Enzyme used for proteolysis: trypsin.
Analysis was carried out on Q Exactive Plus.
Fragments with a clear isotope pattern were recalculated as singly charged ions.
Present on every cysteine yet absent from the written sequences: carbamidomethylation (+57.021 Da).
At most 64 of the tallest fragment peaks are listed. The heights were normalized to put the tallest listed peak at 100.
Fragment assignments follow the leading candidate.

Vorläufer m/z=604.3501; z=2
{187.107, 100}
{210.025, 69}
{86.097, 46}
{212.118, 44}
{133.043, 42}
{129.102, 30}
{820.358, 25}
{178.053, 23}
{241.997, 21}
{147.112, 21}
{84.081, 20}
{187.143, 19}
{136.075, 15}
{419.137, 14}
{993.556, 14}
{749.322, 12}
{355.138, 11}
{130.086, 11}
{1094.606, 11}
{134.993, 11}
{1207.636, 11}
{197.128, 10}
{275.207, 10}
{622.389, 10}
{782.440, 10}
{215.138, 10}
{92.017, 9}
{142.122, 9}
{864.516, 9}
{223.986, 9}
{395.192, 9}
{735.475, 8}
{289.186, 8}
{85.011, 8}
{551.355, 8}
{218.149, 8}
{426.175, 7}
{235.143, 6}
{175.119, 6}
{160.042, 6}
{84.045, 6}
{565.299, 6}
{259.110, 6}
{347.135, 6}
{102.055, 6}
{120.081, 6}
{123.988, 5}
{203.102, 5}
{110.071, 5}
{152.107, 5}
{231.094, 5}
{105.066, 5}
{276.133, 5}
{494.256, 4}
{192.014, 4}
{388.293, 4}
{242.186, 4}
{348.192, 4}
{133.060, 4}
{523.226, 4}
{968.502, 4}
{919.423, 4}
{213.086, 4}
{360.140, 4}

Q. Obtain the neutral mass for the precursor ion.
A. Computed: 1206.686 Da. Method: (m/z − 1.00728) × 2.

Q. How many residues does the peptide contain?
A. 10 residues.

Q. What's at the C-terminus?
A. Lysine (K)

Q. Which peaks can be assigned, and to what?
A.
imm. E-H2O: 84.045
imm. K-NH3: 84.081
imm. L/I: 86.097
imm. E: 102.055
y1-H2O: 129.102
y1-NH3: 130.086
imm. Y: 136.075
y1: 147.112
a2: 187.143
b2-H2O: 197.128
b2: 215.138
y2: 275.207
int(LAY): 348.192
int(TEE): 360.140
y3: 388.293
y4: 551.355
y5: 622.389
y6: 735.475
y7: 864.516
y8: 993.556
y9: 1094.606

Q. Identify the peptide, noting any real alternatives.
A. LTEELAYLKK
Estimated confidence: secure, 99%

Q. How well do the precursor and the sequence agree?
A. Calc. m/z 604.3503, error -0.3 ppm.

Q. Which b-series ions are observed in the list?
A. b2.

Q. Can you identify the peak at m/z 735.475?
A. The ion y6 accounts for m/z 735.475: the last 6 residues (LAYLKK), charge 1+.

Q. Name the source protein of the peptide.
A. Keratin, type I cytoskeletal 10 (KRT10, P13645), residues 276 to 285.